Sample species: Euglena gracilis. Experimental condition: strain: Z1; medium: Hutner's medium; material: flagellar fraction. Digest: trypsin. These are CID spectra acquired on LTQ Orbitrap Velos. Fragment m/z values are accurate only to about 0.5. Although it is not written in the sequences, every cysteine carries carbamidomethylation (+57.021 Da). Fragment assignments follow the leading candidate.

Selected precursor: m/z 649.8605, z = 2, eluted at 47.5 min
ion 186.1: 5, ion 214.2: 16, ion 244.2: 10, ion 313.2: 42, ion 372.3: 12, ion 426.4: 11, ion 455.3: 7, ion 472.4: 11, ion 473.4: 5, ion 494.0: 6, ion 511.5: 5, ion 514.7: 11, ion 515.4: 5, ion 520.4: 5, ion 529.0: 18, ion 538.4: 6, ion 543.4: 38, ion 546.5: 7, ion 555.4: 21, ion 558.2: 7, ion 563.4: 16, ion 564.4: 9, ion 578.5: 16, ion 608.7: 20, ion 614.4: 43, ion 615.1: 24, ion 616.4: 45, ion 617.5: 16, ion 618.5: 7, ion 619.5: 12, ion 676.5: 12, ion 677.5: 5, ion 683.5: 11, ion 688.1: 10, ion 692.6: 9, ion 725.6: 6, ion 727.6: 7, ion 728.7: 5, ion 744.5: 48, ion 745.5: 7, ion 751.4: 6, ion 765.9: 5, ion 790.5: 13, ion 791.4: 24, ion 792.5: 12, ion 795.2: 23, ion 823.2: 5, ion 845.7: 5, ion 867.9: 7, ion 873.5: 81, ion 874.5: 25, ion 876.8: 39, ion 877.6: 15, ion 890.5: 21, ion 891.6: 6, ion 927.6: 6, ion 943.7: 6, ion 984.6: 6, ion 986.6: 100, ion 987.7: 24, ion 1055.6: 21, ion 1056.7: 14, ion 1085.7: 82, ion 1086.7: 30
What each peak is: y2 +PK 244.2 | y4 +GA 372.3 | y6 +PF 616.4 | y7 +Q 744.5 | y8 +E 873.5 | y9 +I 986.6 | y9++ 494.0 | y10 +V 1085.7 | y10++ 543.4 | b2 +NV 214.2 | b3 +V 313.2 | b4 +I 426.4 | b5 +E 555.4 | b6 +Q 683.5 | b8 +PF 927.6 | b9 +G 984.6 | b10 +A 1055.6 | y7-NH3 727.6 | b5-NH3 538.4 | a2 186.1 | y6 iso1 617.5 | y7 iso1 745.5 | y8 iso1 874.5 | y9 iso1 987.7 | b10 iso1 1056.7 | y10 iso1 1086.7
Proposed peptide: NVVIEQPFGAPK
Posterior probability: 99%
Mods: none | Elemental formula: C60H95N15O17 | Theoretical neutral mass: 1297.7030 Da | Error: +2.6 ppm | Bonds covered: 8 of 11 | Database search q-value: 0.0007 | Source protein: Chaperonin CPN60, mitochondrial (HSP60, Q39727) | Neutral mass: 1297.706 Da